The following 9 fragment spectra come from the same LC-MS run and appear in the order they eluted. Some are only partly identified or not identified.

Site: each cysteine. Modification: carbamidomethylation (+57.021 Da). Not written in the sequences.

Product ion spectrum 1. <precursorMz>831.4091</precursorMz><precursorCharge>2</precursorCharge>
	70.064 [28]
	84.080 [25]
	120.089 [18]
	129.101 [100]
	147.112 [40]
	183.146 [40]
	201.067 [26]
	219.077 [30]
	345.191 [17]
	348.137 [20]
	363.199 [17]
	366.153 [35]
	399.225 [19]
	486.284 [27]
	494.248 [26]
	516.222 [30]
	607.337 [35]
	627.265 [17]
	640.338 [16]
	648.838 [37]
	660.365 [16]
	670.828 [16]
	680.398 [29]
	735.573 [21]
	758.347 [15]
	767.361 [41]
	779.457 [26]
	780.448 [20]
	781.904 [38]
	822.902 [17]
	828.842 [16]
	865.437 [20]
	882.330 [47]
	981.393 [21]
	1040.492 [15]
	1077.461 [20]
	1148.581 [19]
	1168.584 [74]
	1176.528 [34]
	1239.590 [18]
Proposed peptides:
- MSFKPVYSDVPIEK with a sodium ion in place of a proton (+21.982 Da); the site is not settled (40%)
- something unlisted (60%)
Neutral mass: 1660.804 Da
Fragment ions:
129.101 → y1-H2O
1168.584 → y10
147.112 → y1
648.838 → y11^2+
366.153 → b3
1176.528 → b10
219.077 → b2
70.064 → P immonium
486.284 → y4
201.067 → b2-H2O
494.248 → b4
84.080 → K-NH3 immonium
348.137 → b3-H2O
1077.461 → b9
363.199 → int(SFK)
822.902 → parent-NH3^2+
345.191 → int(SFK-H2O)
640.338 → y11-NH3^2+
758.347 → b13^2+

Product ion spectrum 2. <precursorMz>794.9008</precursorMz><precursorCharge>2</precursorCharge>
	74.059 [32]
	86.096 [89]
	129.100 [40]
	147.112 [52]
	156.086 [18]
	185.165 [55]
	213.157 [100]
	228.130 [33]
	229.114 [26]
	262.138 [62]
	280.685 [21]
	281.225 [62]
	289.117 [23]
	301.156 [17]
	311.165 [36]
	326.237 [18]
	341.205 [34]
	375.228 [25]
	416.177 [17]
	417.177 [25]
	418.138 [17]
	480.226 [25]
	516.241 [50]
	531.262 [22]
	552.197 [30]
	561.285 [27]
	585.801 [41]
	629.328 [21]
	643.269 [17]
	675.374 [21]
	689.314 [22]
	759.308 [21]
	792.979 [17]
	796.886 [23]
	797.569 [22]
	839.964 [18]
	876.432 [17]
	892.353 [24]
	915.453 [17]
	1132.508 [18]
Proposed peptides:
- IVLMPVHTDADIDK plus a sodium ion in place of a proton (+21.982 Da), site not determined (40%)
- something unlisted (60%)
Neutral mass: 1587.787 Da
Fragment ions:
213.157 → b2
86.096 → L/I immonium
262.138 → y2
185.165 → a2
147.112 → y1
129.100 → y1-H2O
74.059 → T immonium
561.285 → y5
375.228 → y3
326.237 → b3
1132.508 → y10

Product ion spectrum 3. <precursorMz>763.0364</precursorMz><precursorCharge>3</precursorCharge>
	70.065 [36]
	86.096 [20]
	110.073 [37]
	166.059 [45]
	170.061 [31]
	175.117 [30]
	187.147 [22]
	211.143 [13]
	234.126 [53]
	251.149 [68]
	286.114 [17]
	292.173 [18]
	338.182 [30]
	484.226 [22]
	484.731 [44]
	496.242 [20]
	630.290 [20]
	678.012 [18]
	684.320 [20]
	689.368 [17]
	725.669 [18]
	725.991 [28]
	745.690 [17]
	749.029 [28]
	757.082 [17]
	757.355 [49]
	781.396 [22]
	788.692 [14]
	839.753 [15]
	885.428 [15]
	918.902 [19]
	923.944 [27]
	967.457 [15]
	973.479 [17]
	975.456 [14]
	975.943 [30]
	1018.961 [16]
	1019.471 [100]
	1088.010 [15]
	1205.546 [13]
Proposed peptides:
- IHSIEAAEYNGIWPTSSFSR and a sodium ion in place of a proton (+21.982 Da), position not fixed by the fragments (40%)
- something unlisted (60%)
Neutral mass: 2286.087 Da
Fragment ions:
251.149 → b2
757.355 → parent-NH3^3+
110.073 → H immonium
70.065 → P immonium
175.117 → y1
338.182 → b3
781.396 → y7
484.226 → y8^2+
496.242 → y4
86.096 → L/I immonium
684.320 → y6
918.902 → y16^2+
1018.961 → y18^2+
967.457 → y8
975.456 → y17^2+

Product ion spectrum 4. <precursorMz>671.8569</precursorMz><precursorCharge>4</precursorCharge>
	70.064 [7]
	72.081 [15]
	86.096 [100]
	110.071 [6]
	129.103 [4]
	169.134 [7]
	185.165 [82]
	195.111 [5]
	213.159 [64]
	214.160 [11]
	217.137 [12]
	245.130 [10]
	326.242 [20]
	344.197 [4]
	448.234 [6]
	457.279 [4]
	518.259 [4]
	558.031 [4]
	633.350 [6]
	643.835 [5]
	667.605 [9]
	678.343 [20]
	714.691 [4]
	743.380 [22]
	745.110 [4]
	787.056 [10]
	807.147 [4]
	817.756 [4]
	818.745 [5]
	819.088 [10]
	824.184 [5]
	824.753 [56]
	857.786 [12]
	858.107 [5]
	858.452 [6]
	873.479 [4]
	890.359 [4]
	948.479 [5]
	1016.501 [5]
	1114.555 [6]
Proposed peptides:
- IVLMPVHTDADIDKIQLEIQAGSR, carrying a sodium ion in place of a proton (+21.982 Da) at an undetermined site (40%)
- something unlisted (60%)
Neutral mass: 2683.398 Da
Fragment ions:
86.096 → L/I immonium
185.165 → a2
213.159 → b2
824.753 → y22^3+
743.380 → y20^3+
326.242 → b3
72.081 → V immonium
217.137 → int(LM-CO)
857.786 → y23^3+
787.056 → y21^3+
245.130 → int(LM)
667.605 → parent-NH3^4+
70.064 → P immonium
110.071 → H immonium
1114.555 → y20^2+
448.234 → y8^2+
1016.501 → y18^2+
457.279 → b4
518.259 → y5
344.197 → int(VLM)

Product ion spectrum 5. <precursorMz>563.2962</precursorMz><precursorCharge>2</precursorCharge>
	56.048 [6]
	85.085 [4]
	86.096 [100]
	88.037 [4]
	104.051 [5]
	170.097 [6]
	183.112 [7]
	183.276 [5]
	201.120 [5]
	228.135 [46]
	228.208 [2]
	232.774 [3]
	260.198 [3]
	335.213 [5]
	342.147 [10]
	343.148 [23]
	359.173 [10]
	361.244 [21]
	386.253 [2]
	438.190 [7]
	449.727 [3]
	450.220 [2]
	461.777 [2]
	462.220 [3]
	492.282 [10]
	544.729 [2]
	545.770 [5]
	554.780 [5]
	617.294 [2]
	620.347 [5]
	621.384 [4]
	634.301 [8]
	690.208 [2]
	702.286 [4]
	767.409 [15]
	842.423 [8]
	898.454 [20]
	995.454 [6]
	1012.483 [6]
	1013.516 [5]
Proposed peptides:
- LNMFQMTIK (99%)
PTMs: none
Neutral mass: 1124.578 Da
Peptide ends: one end was not made by the enzyme
Order not shown by the fragments: I8-K9
Fragment ions:
86.096 → L/I immonium
228.135 → b2
361.244 → y3
898.454 → y7
767.409 → y6
342.147 → b3-NH3
492.282 → y4
359.173 → b3
634.301 → b5
995.454 → y8-NH3
1012.483 → y8
554.780 → parent-NH3^2+
620.347 → y5
104.051 → M immonium
449.727 → y7^2+
260.198 → y2

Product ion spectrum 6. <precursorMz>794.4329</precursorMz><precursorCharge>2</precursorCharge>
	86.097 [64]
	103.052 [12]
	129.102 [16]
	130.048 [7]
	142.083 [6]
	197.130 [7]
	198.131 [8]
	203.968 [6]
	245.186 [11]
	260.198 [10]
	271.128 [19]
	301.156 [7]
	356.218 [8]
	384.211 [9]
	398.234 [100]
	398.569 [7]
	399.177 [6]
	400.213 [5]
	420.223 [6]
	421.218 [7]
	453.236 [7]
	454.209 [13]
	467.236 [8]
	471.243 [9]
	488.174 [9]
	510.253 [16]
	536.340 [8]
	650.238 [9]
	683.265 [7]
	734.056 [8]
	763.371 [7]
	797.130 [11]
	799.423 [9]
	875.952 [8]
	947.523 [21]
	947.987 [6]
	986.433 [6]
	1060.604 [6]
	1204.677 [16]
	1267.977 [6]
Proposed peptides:
- (+27.99)-LEISGLPENAYLLK (90%)
PTMs: formylation on the N-terminus
Neutral mass: 1586.851 Da
Order not shown by the fragments: L1-E2, P7-A10, Y11-L12, L13-K14
Fragment ions:
86.097 → L/I immonium
947.523 → y8
271.128 → b2
129.102 → y1-H2O
1204.677 → y11
510.253 → b5-H2O
260.198 → y2
384.211 → b3
471.243 → b4
356.218 → a3
536.340 → y4
453.236 → b4-H2O
1060.604 → y9

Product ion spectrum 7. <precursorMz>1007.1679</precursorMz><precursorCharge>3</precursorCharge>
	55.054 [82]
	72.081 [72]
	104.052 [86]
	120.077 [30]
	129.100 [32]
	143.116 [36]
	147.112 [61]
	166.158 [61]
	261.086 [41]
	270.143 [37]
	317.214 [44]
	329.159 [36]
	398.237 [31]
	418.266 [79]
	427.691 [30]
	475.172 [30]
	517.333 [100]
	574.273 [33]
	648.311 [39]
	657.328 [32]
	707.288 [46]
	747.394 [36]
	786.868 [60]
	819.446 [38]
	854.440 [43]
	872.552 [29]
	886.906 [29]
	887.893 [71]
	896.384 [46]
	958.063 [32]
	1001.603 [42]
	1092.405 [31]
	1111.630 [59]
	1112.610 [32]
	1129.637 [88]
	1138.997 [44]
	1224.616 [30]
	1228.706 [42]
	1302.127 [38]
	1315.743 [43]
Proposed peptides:
- QFAAIHAEAPEFMEMSVEQEILVTGIK via the M+1 peak (90%)
PTMs: none
Neutral mass: 3018.482 Da (M+1 peak)
Order not shown by the fragments: Q1-E14, E18-Q19, E20-L22, G25-I26
Fragment ions:
517.333 → y5
1129.637 → y10
104.052 → M immonium
418.266 → y4
72.081 → V immonium
147.112 → y1
786.868 → b14^2+
1111.630 → y10-H2O
317.214 → y3
1315.743 → y12
1228.706 → y11
648.311 → b12-NH3^2+
329.159 → b3-H2O
574.273 → b11-H2O^2+
1112.610 → y10-NH3
872.552 → y8
886.906 → b16-H2O^2+

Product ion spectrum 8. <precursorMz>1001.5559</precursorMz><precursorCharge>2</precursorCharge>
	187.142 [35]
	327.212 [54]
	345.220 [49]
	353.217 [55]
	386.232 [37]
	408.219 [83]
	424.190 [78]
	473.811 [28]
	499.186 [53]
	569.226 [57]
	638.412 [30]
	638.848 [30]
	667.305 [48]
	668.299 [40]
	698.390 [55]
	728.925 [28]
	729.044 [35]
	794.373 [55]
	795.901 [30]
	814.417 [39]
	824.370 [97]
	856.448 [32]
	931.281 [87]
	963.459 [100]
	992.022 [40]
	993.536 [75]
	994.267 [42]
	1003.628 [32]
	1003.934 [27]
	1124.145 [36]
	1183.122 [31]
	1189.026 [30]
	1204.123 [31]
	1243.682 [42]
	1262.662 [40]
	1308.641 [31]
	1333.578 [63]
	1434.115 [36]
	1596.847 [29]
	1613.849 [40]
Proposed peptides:
- NFLGDVIPPGITIVAQAVR plus a sodium ion in place of a proton (+21.982 Da), site not determined (20%)
- ASLLQELTVGINGFGRIGR via the M+1 peak (10%)
- something unlisted (70%)
Neutral mass: 2001.097 Da
Fragment ions, assuming the first:
569.226 → b5
327.212 → y3-H2O
345.220 → y3
668.299 → b6

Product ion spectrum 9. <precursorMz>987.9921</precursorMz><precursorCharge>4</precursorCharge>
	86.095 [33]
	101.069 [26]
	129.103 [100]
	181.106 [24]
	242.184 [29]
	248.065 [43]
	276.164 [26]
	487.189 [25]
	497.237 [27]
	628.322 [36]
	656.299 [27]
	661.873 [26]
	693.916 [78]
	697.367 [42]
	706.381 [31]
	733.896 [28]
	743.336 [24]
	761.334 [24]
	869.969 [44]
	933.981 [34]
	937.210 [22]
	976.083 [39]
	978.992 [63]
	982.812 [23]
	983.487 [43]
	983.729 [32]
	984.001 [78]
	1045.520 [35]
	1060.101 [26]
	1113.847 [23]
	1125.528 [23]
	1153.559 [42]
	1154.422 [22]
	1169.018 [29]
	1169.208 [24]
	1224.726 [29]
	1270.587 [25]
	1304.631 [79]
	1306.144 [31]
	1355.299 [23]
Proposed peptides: none found
Neutral mass: 3947.939 Da

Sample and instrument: Enzyme: trypsin. Fragmentation was carried out by CID.